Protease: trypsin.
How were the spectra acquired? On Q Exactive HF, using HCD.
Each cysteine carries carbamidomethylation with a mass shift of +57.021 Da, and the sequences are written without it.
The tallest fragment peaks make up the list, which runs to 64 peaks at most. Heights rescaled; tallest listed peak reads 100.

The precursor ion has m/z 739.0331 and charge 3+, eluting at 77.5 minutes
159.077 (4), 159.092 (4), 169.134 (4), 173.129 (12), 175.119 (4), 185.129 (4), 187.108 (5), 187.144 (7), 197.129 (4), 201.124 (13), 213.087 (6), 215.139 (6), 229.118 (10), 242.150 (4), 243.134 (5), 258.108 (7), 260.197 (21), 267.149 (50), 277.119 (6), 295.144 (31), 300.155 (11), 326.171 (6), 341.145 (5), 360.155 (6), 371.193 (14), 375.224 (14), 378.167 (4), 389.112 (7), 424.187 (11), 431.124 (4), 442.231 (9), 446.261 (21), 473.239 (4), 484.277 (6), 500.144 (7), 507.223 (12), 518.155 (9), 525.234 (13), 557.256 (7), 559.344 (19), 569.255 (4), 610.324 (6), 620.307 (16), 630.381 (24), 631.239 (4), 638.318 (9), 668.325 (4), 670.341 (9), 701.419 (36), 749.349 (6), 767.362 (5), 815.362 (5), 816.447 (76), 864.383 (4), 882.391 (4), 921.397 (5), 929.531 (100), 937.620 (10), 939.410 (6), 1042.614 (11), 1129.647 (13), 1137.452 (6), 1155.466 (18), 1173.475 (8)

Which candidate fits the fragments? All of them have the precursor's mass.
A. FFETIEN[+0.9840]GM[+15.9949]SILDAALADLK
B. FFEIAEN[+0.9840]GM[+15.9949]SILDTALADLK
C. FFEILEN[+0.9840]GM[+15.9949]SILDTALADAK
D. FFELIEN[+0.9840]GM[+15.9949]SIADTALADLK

Which one? A, FFETIEN[+0.9840]GM[+15.9949]SILDAALADLK.

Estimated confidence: 98%
Fragment matches: [(929.531, "y9"), (816.447, "y8"), (267.149, "a2"), (701.419, "y7"), (295.144, "b2"), (630.381, "y6"), (446.261, "y4"), (260.197, "y2"), (559.344, "y5"), (1155.466, "b10-H2O"), (620.307, "b5-H2O"), (371.193, "internal-LDAA"), (375.224, "y3"), (1129.647, "y11"), (525.234, "b4"), (201.124, "internal-SI"), (507.223, "b4-H2O"), (173.129, "internal-SI-CO"), (300.155, "internal-LDA"), (1042.614, "y10"), (424.187, "b3"), (229.118, "internal-LD"), (638.318, "b5"), (1173.475, "b10"), (258.108, "internal-DAA"), (187.144, "internal-TI-CO"), (939.410, "b8"), (749.349, "b6-H2O"), (215.139, "internal-TI"), (360.155, "internal-FET-H2O"), (610.324, "a5"), (277.119, "internal-FE"), (243.134, "internal-IE"), (767.362, "b6"), (921.397, "b8-H2O"), (185.129, "internal-AL"), (197.129, "internal-TI-H2O"), (864.383, "b7-H2O"), (882.391, "b7"), (378.167, "internal-FET")]